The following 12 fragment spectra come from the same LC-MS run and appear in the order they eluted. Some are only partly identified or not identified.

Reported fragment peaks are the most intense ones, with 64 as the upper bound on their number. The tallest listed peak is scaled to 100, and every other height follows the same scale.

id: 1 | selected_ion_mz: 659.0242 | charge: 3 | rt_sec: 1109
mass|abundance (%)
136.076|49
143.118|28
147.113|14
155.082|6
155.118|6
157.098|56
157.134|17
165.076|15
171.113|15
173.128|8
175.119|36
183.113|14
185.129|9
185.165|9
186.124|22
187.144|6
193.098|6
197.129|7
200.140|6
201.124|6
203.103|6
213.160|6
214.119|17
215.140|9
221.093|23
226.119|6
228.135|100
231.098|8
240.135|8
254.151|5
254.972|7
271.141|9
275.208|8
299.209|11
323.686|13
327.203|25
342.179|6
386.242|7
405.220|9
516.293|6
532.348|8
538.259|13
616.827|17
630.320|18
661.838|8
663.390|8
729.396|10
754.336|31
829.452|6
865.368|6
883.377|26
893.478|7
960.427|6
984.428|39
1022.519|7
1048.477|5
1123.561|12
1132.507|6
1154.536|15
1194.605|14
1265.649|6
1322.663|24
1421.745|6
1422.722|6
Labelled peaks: no ion series assigned
Best match: unknown
Observed mass: 1974.051 Da

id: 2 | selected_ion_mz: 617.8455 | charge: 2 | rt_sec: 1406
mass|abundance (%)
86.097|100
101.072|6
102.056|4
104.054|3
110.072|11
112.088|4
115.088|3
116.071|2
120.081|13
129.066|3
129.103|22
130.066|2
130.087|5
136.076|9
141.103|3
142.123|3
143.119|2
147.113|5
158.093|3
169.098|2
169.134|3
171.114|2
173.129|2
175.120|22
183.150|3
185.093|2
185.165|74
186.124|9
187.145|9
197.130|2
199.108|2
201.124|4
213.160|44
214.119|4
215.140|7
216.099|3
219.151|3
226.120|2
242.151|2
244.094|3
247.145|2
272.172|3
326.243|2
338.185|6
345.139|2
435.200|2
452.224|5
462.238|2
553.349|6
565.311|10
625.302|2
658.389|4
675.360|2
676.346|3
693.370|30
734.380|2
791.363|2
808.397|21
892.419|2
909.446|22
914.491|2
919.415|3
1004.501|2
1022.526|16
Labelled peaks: Imm-L/I = 86.10, Imm-R-NH3 = 112.09, Imm-Y = 136.08, y1-NH3 = 158.09, y1 = 175.12, a2 = 185.17, b2 = 213.16, b3 = 326.24, y5-NH3 = 676.35, y5 = 693.37, y6-NH3 = 791.36, y6 = 808.40, y7-NH3 = 892.42, y7 = 909.45, y8-H2O = 1004.50, y8 = 1022.53
Best match: VLITDAYQRR - 35% or something else - 65%
Observed mass: 1233.676 Da

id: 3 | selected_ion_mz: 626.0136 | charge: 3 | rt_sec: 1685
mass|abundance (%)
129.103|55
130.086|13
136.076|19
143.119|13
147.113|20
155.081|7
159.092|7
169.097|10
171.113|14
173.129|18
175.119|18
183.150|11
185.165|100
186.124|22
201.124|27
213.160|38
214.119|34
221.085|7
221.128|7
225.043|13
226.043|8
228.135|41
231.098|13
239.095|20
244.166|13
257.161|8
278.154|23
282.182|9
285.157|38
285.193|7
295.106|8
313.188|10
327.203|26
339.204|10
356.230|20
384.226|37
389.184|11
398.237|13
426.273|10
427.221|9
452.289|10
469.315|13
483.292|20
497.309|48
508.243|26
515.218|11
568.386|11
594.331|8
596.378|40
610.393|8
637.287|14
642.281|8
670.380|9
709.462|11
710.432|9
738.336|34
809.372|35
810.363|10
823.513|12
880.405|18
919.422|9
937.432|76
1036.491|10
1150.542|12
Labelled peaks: no ion series assigned
Best match: no confident match
Observed mass: 1875.019 Da

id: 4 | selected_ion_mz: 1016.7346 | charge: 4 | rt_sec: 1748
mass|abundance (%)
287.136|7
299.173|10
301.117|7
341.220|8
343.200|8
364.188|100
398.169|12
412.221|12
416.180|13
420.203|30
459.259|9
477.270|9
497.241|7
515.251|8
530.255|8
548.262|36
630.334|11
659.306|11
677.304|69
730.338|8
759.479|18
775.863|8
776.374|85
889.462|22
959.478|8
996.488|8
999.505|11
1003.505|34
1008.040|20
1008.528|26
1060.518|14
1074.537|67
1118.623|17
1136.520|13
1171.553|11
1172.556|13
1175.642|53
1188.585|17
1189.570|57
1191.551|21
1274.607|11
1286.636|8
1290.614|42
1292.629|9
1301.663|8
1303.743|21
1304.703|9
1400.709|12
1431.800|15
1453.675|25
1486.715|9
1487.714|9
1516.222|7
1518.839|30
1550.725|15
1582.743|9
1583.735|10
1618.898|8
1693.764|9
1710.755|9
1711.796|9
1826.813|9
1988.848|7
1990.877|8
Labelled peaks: no ion series assigned
Best match: none found
Observed mass: 4062.909 Da
Some peaks fit a peptide that may have been co-isolated: ESAQVSGAKGPFDLSASLLR (2+), giving b4 = 416.18, b8 = 730.34, y10 = 1118.62, y11 = 1175.64, b13 = 1274.61, y12 = 1303.74, y14 = 1431.80

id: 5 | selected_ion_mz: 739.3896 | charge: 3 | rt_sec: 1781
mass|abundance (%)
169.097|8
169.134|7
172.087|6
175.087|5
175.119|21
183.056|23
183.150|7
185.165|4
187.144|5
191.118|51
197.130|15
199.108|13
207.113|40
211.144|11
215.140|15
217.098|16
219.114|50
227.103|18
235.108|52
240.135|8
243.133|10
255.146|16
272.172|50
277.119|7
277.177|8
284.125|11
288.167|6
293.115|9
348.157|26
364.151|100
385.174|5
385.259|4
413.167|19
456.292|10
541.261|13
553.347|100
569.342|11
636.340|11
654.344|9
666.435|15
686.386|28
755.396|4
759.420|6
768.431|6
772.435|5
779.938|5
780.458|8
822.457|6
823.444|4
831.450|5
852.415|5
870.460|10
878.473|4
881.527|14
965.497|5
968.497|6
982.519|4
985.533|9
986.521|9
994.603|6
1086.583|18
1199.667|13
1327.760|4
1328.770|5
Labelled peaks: no ion series assigned
Best match: not identified
Observed mass: 2215.147 Da

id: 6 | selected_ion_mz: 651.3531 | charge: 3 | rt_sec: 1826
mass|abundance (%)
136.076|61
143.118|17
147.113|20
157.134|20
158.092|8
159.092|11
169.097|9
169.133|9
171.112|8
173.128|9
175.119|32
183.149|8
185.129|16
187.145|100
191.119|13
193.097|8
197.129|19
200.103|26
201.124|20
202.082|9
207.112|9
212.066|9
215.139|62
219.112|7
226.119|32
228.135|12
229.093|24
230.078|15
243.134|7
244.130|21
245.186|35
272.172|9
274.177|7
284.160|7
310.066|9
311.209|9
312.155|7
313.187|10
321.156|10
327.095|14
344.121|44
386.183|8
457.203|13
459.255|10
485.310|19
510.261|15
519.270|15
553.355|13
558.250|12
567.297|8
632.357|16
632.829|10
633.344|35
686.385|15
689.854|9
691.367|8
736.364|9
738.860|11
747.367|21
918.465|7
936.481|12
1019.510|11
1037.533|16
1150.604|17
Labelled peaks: no ion series assigned
Best match: none found
Observed mass: 1951.037 Da

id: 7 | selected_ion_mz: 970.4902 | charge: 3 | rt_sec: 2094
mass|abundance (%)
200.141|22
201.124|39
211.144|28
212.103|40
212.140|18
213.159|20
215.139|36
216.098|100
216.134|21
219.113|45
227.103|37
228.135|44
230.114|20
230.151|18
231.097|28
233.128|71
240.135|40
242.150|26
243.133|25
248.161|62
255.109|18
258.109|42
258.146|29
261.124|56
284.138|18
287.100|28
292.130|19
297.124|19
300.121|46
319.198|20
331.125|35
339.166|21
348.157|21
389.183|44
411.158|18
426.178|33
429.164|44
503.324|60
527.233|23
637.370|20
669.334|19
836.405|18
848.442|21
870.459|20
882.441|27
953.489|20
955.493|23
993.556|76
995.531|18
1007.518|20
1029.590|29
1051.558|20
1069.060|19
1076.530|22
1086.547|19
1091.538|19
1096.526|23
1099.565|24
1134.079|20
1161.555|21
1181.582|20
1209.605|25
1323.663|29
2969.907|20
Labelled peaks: no ion series assigned
Best match: no peptide assigned
Observed mass: 2908.449 Da

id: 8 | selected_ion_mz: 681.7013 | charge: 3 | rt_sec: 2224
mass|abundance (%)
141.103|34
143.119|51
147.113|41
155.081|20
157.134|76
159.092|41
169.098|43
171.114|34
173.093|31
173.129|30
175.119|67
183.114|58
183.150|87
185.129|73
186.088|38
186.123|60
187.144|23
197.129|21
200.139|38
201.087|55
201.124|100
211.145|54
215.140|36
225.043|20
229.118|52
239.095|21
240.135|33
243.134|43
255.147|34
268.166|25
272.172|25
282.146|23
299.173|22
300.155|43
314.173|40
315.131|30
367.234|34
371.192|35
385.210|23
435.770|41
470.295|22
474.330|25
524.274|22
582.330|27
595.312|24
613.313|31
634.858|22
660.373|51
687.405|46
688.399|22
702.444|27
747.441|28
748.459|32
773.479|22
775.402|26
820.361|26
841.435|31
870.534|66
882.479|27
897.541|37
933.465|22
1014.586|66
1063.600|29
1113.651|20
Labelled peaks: a2 = 143.12, Imm-W = 159.09, b2 = 171.11, y1 = 175.12, b3-H2O = 282.15, b3 = 300.16, b4 = 371.19, b9 = 882.48
Best match: AVEALIDGLLGNNWM[Oxidation]VRR - 35% or something else - 65%
Observed mass: 2042.082 Da

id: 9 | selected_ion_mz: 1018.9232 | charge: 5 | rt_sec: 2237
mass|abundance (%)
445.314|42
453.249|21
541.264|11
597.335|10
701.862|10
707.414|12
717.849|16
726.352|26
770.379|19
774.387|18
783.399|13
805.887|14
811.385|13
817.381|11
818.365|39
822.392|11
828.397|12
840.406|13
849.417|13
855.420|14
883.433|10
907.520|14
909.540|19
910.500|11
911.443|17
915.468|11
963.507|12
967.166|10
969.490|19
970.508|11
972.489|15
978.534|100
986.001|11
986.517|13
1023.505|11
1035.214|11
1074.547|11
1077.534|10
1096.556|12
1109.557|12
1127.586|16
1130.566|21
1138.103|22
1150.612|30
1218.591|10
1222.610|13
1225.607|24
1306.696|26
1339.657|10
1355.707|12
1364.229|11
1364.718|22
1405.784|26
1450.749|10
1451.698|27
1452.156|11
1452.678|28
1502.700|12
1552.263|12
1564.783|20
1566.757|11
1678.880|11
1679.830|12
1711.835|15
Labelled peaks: no ion series assigned
Best match: no confident match
Observed mass: 5089.580 Da

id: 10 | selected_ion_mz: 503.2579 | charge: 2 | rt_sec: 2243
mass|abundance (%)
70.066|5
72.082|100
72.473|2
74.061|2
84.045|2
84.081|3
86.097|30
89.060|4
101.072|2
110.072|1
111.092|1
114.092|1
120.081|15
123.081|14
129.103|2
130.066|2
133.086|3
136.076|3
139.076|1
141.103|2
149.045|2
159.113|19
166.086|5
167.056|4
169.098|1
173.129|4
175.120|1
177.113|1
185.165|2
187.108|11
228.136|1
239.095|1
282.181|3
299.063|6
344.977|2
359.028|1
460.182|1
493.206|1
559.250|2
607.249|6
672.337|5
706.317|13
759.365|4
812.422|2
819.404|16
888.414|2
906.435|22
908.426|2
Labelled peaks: no ion series assigned
Best match: none found
Observed mass: 1004.501 Da

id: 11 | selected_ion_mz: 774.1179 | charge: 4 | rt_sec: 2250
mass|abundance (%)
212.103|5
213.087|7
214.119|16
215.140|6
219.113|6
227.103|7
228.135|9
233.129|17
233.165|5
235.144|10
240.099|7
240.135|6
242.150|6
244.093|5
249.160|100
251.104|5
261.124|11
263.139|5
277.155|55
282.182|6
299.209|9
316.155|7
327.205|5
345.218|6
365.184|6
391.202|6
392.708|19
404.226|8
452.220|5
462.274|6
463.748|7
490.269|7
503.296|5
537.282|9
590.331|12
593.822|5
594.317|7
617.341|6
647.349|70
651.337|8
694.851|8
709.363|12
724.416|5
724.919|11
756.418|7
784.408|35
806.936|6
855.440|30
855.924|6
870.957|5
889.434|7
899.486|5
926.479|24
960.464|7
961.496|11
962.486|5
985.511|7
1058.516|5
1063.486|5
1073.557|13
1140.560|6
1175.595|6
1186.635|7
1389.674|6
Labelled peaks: no ion series assigned
Best match: no reliable match
Observed mass: 3092.442 Da

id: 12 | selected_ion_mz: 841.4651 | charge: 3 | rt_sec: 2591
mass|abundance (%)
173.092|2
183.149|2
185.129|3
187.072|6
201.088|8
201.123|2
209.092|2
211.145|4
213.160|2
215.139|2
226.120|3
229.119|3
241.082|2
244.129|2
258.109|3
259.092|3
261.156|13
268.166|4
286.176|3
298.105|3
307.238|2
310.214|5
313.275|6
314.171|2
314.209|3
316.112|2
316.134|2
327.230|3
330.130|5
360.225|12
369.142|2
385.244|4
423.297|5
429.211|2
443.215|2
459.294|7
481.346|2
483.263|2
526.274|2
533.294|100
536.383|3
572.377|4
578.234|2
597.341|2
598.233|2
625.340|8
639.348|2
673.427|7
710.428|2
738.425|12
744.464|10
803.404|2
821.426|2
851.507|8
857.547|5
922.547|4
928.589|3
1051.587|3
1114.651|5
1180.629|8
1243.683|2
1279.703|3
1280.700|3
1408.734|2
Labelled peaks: b2 = 261.16, b6 = 744.46, b7 = 857.55
Best match: FLKLLEIGTDLGMALRMVGASMR - 35% or something else - 65%
Observed mass: 2521.373 Da
Probable co-eluting peptide: MGKPLVIIAEEVEGEALATLVVNK (3+), giving y3 = 360.23, y4 = 459.29, y5 = 572.38, y6 = 673.43, y11 = 1114.65, y12 = 1243.68

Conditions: This sample is of Nitrospira moscoviensis origin. Recorded for this sample: strain: M-1; genome: NZ_CP011801.1; material: cells; medium: NOB mineral salts medium with nitrite; setting: membrane bioreactor, steady state; extract: membrane protein fraction (DDM solubilised). Peptides were produced with trypsin as the protease. Instrument | Q Exactive.